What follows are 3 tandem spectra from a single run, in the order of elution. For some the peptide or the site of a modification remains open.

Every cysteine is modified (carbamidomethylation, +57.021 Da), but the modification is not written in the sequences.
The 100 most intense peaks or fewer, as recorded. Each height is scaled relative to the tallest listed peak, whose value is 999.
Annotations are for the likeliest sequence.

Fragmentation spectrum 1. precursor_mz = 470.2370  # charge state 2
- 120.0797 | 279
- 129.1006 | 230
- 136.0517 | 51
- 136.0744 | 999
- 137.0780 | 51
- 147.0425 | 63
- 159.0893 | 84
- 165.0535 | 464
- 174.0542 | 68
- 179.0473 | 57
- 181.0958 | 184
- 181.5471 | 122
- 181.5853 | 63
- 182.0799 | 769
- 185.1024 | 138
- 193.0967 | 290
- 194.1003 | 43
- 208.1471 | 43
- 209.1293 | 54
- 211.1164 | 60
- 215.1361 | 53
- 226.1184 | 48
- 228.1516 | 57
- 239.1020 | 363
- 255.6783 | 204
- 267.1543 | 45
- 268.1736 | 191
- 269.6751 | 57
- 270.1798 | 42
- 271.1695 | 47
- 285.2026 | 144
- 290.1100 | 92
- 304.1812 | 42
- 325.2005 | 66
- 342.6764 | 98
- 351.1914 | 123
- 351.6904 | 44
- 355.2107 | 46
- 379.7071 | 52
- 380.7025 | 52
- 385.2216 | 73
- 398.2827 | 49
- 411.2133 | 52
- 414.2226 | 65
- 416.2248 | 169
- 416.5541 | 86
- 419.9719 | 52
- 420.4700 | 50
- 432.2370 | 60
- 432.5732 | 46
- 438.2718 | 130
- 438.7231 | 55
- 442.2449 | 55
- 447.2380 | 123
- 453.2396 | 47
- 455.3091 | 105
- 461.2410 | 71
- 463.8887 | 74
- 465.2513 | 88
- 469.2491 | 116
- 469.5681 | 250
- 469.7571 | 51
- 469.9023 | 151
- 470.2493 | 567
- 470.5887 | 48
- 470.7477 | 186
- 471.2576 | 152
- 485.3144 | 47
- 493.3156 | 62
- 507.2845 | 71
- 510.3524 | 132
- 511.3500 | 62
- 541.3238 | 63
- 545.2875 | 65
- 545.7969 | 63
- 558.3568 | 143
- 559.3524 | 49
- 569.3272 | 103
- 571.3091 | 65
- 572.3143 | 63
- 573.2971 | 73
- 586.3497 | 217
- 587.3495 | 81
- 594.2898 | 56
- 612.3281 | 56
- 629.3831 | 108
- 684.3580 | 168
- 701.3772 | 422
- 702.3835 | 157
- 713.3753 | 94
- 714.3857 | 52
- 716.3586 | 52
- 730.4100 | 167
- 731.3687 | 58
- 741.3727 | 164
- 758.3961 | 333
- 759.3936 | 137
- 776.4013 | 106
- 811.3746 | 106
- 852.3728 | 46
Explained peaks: immonium Y at 136.07; immonium Y+i at 137.08; y1 at 182.08; y2 at 239.10; b2-17 at 268.17; b2 at 285.20; b6-17(2+) at 342.68; b6(2+) at 351.19; b6(2+)+i at 351.69; b7(2+) at 379.71; b3 at 398.28; b4 at 455.31; parent-18(2+) at 461.24; a5 at 558.36; b5-17 at 569.33; b5 at 586.35; b5+i at 587.35; b6-17 at 684.36; b6 at 701.38; b6+i at 702.38; b7-17 at 741.37; b7 at 758.40; b7+i at 759.39; y7 at 811.37
Rank 1: KRLGMDGY (prob. 98%)
Molecular formula: C40H66N12O12S
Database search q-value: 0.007
Protein: Lysozyme C (LYZ, P61626)
Location: 31-38
Precursor neutral mass: 938.459 Da

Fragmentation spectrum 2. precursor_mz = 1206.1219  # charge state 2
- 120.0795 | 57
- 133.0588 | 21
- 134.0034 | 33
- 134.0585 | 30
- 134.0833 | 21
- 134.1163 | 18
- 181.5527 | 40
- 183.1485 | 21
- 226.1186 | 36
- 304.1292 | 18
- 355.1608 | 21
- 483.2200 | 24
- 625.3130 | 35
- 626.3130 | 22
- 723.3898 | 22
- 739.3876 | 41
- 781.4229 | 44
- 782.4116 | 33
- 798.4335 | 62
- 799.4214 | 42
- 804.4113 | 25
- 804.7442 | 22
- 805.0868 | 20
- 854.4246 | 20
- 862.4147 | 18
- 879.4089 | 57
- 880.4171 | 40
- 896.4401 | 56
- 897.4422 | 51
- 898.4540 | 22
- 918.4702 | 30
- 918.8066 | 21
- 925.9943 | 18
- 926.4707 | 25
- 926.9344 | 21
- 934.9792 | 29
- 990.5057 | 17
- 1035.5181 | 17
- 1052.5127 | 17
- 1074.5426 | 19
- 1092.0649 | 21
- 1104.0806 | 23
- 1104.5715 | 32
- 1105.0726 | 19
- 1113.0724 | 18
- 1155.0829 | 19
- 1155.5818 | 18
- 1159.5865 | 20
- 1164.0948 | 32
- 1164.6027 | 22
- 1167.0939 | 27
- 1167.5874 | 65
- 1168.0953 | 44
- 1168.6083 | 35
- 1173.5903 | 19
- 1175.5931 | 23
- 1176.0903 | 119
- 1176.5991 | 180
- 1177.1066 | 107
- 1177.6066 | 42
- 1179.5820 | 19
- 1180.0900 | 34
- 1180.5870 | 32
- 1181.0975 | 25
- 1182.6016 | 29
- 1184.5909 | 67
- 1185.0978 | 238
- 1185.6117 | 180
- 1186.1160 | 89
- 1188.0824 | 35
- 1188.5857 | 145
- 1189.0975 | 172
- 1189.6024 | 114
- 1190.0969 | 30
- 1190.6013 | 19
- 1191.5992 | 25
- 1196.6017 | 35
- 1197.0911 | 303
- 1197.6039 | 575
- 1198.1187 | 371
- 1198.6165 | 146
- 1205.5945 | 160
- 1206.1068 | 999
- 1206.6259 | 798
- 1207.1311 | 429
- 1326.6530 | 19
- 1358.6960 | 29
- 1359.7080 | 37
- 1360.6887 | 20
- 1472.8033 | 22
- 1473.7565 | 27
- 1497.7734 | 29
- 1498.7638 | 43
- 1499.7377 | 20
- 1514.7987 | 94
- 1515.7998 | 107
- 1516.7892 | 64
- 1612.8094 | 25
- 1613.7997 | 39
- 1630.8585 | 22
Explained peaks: none made
Rank 1: unidentified
Precursor neutral mass: 2410.229 Da

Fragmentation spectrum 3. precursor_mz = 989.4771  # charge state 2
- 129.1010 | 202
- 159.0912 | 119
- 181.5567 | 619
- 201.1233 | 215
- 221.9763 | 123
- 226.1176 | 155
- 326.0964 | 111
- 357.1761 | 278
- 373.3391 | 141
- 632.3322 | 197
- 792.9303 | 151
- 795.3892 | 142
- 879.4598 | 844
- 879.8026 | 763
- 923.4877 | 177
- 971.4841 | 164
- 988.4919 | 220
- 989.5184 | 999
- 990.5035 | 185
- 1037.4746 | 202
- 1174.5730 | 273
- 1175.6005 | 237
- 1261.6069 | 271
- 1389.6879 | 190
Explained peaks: none made
Rank 1: unidentified
Precursor neutral mass: 1976.940 Da

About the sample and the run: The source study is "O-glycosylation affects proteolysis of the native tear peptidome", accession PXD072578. Taxonomy: Homo sapiens. Endogenous (native) tear fluid peptides were profiled to characterise circulating O-glycopeptides and how O-glycan proximity affects proteolytic cleavage. Tear fluid from two individual donors and one pooled sample was analysed label-free without enzymatic digestion. The sample: material: tear fluid; extract: endogenous peptides (10 kDa filtrate). The samples were not digested with a protease. The instrument was Orbitrap Eclipse, and the fragmentation method was HCD.